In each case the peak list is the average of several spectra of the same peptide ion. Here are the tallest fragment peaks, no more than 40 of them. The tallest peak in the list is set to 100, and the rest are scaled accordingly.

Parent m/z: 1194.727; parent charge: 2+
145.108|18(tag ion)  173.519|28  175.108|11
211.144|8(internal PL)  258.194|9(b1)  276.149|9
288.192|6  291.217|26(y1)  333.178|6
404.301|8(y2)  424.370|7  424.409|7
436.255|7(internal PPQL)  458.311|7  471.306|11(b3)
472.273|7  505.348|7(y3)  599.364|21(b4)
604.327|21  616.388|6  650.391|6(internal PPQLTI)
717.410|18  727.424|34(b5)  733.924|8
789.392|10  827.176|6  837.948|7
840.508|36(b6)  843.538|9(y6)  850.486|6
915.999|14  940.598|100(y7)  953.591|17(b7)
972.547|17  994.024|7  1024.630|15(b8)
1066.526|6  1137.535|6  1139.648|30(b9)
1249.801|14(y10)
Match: (+144.10)-LVNQQLLADPLVPPQLTIK(+144.10) (very strong)
Modified residues: an iTRAQ 4-plex tag on the N-terminus and an iTRAQ 4-plex tag on K19 | Calculated monoisotopic mass: 2387.4396 Da | Order not shown by the fragments: V2-N3, P10-V12, P14-L16

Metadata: Source organism: Plasmodium falciparum. Fragmented using HCD.